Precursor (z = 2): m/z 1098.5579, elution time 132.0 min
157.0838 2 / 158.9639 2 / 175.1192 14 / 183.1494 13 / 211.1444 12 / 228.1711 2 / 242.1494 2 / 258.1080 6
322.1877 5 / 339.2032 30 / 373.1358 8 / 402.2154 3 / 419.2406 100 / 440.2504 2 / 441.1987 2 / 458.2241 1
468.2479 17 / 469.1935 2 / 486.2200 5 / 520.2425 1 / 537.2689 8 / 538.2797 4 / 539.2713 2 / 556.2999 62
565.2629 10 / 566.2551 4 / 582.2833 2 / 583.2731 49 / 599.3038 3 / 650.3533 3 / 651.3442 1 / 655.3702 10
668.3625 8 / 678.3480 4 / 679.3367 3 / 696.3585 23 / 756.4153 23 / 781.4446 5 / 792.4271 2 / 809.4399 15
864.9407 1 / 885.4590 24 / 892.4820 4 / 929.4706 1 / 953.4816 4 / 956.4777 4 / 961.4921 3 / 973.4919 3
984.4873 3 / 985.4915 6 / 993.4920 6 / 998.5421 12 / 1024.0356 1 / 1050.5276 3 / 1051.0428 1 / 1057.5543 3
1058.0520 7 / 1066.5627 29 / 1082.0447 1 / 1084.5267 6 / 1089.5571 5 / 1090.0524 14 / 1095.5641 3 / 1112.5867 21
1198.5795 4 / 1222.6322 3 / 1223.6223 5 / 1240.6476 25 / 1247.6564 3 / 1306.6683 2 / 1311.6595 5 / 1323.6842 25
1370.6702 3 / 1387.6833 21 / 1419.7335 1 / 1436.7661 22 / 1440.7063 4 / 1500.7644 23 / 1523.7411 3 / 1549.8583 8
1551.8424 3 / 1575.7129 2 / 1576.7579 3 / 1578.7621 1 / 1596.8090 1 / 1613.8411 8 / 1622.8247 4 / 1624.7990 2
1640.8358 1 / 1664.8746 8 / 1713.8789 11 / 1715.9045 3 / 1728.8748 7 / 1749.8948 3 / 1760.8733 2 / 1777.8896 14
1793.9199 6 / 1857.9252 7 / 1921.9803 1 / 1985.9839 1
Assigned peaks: 175.12 y1, 183.15 a2, 211.14 b2, 242.15 int(LQ), 258.11 int(QE), 322.19 y2, 339.20 b3, 373.14 int(QED), 402.22 y3-NH3, 419.24 y3, 440.25 a4, 458.22 int(NIET), 468.25 b4, 486.22 int(LQED), 539.27 y4-NH3, 556.30 y4, 565.26 b5-H2O, 583.27 b5, 655.37 y5, 668.36 a6, 678.35 b6-H2O, 679.34 b6-NH3, 696.36 b6, 756.42 y6, 781.44 a7, 809.44 b7, 864.94 y14++, 885.46 y7, 892.48 b8-CH4SO, 929.47 y15++, 956.48 b8, 961.49 y16-CH4SO++, 984.49 y16-H2O++, 993.49 y16++, 998.54 y8, 1066.56 p-CH4SO++, 1084.53 b9, 1089.56 p-H2O++, 1090.05 p-NH3++, 1095.56 y9-NH3, 1112.59 y9, 1198.58 b10, 1222.63 y10-H2O, 1223.62 y10-NH3, 1240.65 y10, 1247.66 b11-CH4SO, 1311.66 b11, 1323.68 y11-CH4SO, 1387.68 y11, 1436.77 y12-CH4SO, 1440.71 b12, 1500.76 y12, 1523.74 b13-H2O, 1549.86 y13-CH4SO, 1596.81 y13-NH3, 1613.84 y13, 1622.82 b14-H2O, 1640.84 b14, 1664.87 y14-CH4SO, 1713.88 b15-CH4SO, 1728.87 y14, 1749.89 a15, 1777.89 b15, 1793.92 y15-CH4SO, 1857.93 y15, 1921.98 y16-CH4SO, 1985.98 y16
Candidates: {"PLQEDILM[Oxidation]QNIETVHPFR": "99%"}
Mods: oxidation on M8; Formula: C97H154N26O30S; Precursor mass error: -1.5 ppm; Explained intensity: 89%; Bonds covered: 16 of 17; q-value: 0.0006; Source protein: PHD finger protein 3 (PHF3, Q92576); Taxon: Homo sapiens; Order not fixed by the main ion series: P1-L2

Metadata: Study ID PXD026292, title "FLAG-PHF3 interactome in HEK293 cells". The sample was sourced from Homo sapiens. The study identifies PHF3 as a reader of the phosphorylated RNA polymerase II C-terminal domain and a regulator of transcription and mRNA stability. This dataset maps the PHF3 interactome: FLAG-tagged PHF3 was transiently expressed in HEK293T cells and immunoprecipitated with anti-FLAG beads, with empty-vector immunoprecipitations as controls, across several independent experiments. Experimental condition: strain: HEK293T; material: cells (anti-FLAG immunoprecipitate); time: 48 h after transfection. The digestion used trypsin. Fragmentation by HCD; spectra measured on Q Exactive.